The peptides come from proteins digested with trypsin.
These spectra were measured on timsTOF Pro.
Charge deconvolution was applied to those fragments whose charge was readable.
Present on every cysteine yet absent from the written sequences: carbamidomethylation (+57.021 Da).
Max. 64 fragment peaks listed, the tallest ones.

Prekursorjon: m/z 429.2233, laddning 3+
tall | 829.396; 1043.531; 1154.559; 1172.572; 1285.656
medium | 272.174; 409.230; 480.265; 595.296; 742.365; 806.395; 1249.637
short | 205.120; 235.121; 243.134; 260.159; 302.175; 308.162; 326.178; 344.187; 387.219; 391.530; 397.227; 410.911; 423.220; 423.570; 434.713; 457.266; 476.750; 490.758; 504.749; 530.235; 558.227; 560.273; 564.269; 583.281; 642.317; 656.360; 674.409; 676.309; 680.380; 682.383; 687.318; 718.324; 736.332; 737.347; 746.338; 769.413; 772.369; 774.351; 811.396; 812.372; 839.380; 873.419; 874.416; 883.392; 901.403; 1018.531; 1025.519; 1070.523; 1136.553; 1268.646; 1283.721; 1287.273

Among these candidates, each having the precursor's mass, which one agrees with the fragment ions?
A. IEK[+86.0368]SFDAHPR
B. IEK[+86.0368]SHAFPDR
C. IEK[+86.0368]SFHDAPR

A: IEK[+86.0368]SFDAHPR. Matched b and y ions by option: 12 for A, 6 for B and 8 for C.

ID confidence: 90%
Labelled peaks:
205.120: y3++
235.121: internal HP
243.134: b2
272.174: y2
391.530: y9+++
409.230: y3
423.220: precursor-H2O+++
457.266: b3
480.265: y4
564.269: internal K[+86.0368]SFD
595.296: y5
742.365: y6
806.395: b6
812.372: y7-NH3
829.396: y7
1025.519: y8-H2O
1043.531: y8
1154.559: y9-H2O
1172.572: y9
1285.656: precursor